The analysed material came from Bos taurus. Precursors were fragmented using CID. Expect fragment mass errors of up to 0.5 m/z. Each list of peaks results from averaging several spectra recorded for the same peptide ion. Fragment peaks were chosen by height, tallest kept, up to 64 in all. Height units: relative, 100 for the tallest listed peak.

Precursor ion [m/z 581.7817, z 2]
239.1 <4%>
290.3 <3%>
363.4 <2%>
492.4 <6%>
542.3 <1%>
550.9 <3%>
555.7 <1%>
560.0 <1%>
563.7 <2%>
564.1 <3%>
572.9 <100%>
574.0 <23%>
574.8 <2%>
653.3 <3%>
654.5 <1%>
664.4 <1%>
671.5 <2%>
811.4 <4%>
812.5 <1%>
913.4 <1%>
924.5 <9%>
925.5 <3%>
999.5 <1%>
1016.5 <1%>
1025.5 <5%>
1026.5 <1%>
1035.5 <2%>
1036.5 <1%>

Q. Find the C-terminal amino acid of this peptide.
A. The residue is lysine (K).

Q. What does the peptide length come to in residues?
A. 10 residues.

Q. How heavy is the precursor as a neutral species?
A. 1161.549 Da, found by subtracting 1.00728 from the m/z and multiplying the difference by 2.

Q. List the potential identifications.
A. {"HTLFGDELCK": "high"}

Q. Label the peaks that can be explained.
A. y3 (363.4) | y4 (492.4) | y7 (811.4) | y8 (924.5) | y9 (1025.5) | b2 (239.1) | b9 (1016.5) | b6-H2O (653.3) | prec-H2O^2 (572.9) | y7 13C (812.5) | y8 13C (925.5) | y9 13C (1026.5)

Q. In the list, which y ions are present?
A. y3, y4, y7, y8 and y9.